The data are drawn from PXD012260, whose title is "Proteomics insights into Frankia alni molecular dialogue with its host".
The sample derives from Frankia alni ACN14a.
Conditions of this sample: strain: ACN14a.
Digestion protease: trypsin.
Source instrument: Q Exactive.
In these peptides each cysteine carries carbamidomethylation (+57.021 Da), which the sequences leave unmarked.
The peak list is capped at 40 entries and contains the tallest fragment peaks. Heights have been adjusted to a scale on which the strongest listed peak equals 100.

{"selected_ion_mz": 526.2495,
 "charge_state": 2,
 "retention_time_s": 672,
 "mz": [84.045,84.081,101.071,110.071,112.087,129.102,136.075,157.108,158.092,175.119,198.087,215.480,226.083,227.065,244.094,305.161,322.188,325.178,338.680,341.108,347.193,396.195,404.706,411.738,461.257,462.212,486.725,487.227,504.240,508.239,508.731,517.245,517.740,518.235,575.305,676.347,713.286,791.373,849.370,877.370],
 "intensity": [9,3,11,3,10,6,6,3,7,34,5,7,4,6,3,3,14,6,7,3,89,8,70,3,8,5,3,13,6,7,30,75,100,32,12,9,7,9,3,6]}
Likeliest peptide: QDDTNRFR
Confidence: very high, 99%
Modifications: none | Molecular formula: C42H66N16O16 | Explained intensity: 80% | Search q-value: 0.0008 | Protein: Alpha/beta hydrolase domain-containing protein (FRAAL0319, Q0RTV3) | Location: 310-317 | Organism: Frankia alni | Precursor neutral mass: 1050.484 Da
Fragment matches: 175.119 -> y1, 322.188 -> y2, 347.193 -> y5^2, 404.706 -> y6^2, 244.094 -> b2, 877.370 -> b7, 157.108 -> y1-18, 158.092 -> y1-17, 305.161 -> y2-17, 461.257 -> y3-17, 575.305 -> y4-17, 676.347 -> y5-17, 338.680 -> y5-17^2, 791.373 -> y6-17, 396.195 -> y6-17^2, 226.083 -> b2-18, 227.065 -> b2-17, 341.108 -> b3-18, 713.286 -> b6-17, 101.071 -> a1, 517.245 -> precursor-18^2, 517.740 -> precursor-17^2, 487.227 -> internal DTNR, 84.045 -> immonium Q-17, 112.087 -> immonium R-17